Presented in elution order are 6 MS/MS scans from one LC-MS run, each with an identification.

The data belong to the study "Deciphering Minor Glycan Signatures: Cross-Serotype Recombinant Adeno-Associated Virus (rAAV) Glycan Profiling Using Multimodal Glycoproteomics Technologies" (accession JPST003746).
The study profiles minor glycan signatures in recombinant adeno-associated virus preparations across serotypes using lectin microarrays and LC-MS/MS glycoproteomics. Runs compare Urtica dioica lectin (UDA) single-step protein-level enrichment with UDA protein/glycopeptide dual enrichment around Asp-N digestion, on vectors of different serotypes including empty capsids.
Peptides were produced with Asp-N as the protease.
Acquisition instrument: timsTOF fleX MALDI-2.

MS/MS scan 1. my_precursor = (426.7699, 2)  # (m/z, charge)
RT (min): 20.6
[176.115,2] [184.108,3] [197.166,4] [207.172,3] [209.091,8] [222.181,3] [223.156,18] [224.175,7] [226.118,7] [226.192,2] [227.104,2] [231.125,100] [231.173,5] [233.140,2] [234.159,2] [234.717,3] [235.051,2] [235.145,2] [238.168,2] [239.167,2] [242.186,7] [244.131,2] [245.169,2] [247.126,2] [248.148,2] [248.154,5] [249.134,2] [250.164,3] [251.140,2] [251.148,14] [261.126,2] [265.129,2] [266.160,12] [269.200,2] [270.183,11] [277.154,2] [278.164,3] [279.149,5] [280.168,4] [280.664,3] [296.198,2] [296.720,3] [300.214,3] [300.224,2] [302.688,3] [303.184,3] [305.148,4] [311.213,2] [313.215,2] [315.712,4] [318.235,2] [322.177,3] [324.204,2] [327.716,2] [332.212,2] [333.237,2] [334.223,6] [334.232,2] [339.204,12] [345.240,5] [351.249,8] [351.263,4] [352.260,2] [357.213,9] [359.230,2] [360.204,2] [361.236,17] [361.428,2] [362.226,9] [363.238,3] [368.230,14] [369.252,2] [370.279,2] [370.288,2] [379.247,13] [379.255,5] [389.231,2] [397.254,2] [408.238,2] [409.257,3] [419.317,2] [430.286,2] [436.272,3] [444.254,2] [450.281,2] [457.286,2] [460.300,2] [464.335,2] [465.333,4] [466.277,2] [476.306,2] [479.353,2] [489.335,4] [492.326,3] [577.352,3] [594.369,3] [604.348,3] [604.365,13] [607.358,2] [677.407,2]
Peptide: DKLKHLV
Probability correct: 0.90
Peaks accounted for:
368.230 → y3
604.365 → b5-H2O
339.204 → b3-H2O
357.213 → b3
226.118 → b2-H2O
231.173 → y2
302.688 → b5-H2O^2
369.252 → y6^2
359.230 → b6-H2O^2
244.131 → b2
227.104 → b2-NH3

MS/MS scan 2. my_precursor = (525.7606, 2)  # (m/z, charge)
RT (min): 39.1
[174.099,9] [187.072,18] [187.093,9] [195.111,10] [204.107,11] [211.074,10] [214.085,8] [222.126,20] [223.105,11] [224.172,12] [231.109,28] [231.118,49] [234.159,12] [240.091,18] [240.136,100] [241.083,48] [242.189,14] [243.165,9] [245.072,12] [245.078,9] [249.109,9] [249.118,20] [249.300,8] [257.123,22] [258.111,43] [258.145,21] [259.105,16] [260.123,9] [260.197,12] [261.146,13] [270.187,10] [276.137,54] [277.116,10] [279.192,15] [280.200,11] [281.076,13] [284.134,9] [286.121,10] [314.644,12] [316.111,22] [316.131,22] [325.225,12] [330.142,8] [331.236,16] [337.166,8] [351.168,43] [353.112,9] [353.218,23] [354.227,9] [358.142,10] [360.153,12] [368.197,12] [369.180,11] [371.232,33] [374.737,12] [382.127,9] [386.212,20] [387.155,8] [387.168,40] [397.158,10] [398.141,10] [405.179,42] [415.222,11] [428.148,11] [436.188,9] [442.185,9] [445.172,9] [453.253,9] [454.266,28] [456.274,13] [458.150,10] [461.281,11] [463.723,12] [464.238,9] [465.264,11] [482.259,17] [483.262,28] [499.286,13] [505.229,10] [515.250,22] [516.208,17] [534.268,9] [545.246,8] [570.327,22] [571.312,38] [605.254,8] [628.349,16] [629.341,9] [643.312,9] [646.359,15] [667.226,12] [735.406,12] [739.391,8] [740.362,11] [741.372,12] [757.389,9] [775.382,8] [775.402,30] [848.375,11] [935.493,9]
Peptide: DAEFQEKLA
Probability correct: 0.90
Peaks accounted for:
571.312 → y5-NH3
316.111 → b3
570.327 → y5-H2O
222.126 → y4-NH3^2
187.072 → b2
331.236 → y3
735.406 → y6
848.375 → b7
445.172 → b4-H2O
935.493 → y8

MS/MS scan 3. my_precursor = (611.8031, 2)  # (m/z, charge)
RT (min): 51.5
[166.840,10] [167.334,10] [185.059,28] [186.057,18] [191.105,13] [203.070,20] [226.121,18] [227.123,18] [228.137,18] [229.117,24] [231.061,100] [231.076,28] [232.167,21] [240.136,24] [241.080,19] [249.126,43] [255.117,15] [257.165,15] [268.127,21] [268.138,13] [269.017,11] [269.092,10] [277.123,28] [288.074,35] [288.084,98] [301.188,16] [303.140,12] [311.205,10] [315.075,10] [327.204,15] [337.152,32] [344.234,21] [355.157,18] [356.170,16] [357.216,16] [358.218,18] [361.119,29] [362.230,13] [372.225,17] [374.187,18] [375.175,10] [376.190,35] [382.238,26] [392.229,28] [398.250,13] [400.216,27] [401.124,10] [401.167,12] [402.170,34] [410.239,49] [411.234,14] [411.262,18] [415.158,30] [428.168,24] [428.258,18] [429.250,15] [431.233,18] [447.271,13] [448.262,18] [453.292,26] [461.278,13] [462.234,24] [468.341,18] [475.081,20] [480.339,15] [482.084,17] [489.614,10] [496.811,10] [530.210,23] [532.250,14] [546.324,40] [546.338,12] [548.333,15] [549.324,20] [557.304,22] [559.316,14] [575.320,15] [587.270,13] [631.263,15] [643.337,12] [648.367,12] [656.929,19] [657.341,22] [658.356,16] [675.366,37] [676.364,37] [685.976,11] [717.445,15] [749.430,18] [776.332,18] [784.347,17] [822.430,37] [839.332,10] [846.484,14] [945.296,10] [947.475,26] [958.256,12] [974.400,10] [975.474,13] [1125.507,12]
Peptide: DDGIFEVKATAG
Probability correct: 0.99
Peaks accounted for:
231.061 → b2
288.084 → b3
546.324 → y6
675.366 → y7
822.430 → y8
203.070 → a2
776.332 → b7
429.250 → y5-H2O
975.474 → b9
401.167 → b4

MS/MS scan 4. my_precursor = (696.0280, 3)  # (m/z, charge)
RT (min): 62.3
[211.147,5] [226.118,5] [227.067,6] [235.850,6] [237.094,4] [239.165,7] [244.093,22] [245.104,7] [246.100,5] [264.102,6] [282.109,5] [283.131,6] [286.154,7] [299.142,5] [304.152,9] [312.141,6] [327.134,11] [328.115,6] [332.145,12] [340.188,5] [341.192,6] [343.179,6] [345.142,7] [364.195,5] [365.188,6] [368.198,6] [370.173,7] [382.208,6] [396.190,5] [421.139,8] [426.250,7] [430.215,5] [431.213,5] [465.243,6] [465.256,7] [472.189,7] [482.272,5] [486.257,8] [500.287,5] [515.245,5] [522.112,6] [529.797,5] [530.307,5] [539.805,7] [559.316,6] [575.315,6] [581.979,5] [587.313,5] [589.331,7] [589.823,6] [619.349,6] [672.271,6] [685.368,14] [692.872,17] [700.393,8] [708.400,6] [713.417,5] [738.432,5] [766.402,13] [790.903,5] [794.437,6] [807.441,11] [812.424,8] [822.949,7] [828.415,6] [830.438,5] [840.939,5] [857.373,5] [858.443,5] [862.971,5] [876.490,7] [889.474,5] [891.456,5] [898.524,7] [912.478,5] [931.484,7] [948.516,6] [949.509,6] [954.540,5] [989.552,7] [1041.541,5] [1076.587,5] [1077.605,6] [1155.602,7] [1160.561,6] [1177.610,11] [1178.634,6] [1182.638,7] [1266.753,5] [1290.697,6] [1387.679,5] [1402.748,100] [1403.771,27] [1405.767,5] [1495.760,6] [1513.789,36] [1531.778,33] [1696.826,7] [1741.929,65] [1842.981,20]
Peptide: DQTPIEPQTSIERLTETK
Probability correct: 0.99
Peaks accounted for:
1402.748 → y12
1741.929 → y15
1513.789 → y13-H2O
1531.778 → y13
244.093 → b2
1842.981 → y16
692.872 → y12-H2O^2
766.402 → y13^2
332.145 → internal TET
327.134 → b3-H2O
589.331 → y10^2
345.142 → b3
822.949 → y14^2
876.490 → y7
989.552 → y8
227.067 → b2-NH3
328.115 → b3-NH3
1495.760 → b13
226.118 → internal PQ
340.188 → internal PIE
431.213 → internal TSIE
862.971 → y15-NH3^2
1076.587 → y9
529.797 → y9-H2O^2

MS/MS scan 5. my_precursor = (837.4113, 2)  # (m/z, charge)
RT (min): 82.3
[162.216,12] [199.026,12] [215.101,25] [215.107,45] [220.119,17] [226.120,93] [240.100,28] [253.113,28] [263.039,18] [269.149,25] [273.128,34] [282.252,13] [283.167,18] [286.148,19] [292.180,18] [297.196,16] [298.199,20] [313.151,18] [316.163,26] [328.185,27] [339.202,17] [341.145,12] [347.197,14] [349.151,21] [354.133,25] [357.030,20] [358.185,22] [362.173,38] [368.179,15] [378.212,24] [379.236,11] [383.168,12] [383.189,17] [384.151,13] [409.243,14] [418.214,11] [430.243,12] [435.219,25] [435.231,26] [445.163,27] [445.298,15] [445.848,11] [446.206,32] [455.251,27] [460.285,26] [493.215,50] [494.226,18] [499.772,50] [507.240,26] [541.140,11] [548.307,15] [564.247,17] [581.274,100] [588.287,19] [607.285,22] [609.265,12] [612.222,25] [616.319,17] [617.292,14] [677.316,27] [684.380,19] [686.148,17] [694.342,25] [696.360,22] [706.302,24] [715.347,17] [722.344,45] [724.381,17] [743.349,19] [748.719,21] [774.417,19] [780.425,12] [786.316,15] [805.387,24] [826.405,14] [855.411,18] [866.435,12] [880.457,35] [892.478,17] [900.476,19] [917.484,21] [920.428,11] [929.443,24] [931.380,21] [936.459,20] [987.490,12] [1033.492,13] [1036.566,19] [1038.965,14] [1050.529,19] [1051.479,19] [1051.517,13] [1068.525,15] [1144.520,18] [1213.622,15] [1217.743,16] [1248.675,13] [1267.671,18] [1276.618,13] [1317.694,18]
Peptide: DVFMIPQYGYLTLN
Probability correct: 0.90
Peaks accounted for:
493.215 → b4
362.173 → b3
460.285 → y4
215.101 → b2
588.287 → b5-H2O
1050.529 → y9-H2O
1051.479 → b9
1068.525 → y9
347.197 → y3
826.405 → y7-NH3
1033.492 → b9-H2O
1051.517 → y9-NH3

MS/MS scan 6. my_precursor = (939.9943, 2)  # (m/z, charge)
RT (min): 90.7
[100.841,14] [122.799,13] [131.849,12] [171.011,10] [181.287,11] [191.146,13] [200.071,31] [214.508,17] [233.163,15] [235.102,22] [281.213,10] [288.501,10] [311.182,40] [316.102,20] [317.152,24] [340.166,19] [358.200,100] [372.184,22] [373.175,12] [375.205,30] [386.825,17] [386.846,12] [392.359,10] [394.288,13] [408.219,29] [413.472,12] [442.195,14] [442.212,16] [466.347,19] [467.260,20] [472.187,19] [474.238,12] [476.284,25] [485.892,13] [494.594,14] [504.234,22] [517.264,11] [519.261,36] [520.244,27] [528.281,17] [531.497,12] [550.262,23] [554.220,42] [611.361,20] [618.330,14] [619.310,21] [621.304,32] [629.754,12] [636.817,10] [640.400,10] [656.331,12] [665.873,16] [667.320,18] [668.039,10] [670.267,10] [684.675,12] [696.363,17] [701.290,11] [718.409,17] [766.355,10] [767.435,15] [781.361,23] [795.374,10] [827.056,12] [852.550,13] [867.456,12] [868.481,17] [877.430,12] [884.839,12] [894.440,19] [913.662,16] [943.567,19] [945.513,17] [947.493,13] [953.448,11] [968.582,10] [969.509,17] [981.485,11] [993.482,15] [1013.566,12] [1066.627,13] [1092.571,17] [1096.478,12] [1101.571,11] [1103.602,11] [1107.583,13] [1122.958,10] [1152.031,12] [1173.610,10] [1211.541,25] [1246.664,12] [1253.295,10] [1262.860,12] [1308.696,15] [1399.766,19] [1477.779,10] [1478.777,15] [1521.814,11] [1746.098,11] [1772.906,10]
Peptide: DFLSGFQVVVLTNTPLE
Probability correct: 0.90
Peaks accounted for:
358.200 → y3
520.244 → b5
894.440 → b8
1399.766 → y13-NH3
667.320 → b6
868.481 → y8-H2O
1092.571 → b10
1066.627 → y10-H2O
656.331 → y6-H2O
1521.814 → b14
795.374 → b7